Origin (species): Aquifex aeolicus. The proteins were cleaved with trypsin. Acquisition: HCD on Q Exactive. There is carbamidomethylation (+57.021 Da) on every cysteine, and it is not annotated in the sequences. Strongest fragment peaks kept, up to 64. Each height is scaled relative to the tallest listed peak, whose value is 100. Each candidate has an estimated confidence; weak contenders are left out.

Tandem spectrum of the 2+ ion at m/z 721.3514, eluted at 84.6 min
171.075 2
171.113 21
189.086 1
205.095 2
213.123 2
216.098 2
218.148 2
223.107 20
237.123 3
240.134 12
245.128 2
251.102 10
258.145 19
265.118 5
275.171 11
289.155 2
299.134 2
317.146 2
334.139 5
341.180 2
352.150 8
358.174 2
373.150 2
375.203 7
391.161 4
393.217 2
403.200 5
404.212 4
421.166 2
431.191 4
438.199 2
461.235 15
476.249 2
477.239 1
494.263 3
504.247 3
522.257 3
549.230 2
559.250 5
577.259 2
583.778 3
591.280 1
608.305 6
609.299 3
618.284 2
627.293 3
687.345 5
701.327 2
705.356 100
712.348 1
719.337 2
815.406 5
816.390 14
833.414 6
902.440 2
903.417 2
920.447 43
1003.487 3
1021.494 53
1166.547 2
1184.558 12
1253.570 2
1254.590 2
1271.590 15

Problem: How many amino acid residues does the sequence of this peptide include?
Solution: A total of 14 residues.

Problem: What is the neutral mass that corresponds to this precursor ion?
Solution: 1440.688 Da, from (m/z − 1.00728) × 2.

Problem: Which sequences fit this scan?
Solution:
- GLSYTSQPFGEGAK, probability 99%

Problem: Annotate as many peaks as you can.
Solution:
m/z 705.356: y7
m/z 1021.494: y10
m/z 920.447: y9
m/z 171.113: b2
m/z 223.107: internal SY-CO
m/z 258.145: b3
m/z 1271.590: y12
m/z 461.235: y5
m/z 816.390: b8-H2O
m/z 1184.558: y11
m/z 240.134: b3-H2O
m/z 275.171: y3
m/z 251.102: internal SY
m/z 352.150: internal SYT
m/z 608.305: y6
m/z 833.414: y8
m/z 334.139: internal FGE
m/z 265.118: internal YT
m/z 687.345: y7-H2O
m/z 815.406: y8-H2O
m/z 403.200: b4-H2O
m/z 559.250: internal PFGEGA
m/z 404.212: y4
m/z 431.191: internal PFGE
m/z 391.161: internal FGEG
m/z 627.293: y12-H2O++
m/z 1003.487: y10-H2O
m/z 522.257: b5
m/z 504.247: b5-H2O
m/z 237.123: internal YT-CO
m/z 494.263: a5
m/z 583.778: y11-H2O++
m/z 903.417: y9-NH3
m/z 902.440: y9-H2O
m/z 216.098: internal SQ
m/z 719.337: b7-H2O
m/z 299.134: internal TSQ-H2O
m/z 317.146: internal TSQ
m/z 171.075: internal TS-H2O
m/z 1253.570: y12-H2O
m/z 205.095: internal FG
m/z 1166.547: y11-H2O
m/z 218.148: y2
m/z 245.128: internal PF
m/z 189.086: internal TS
m/z 712.348: parent-H2O++
m/z 591.280: b6-H2O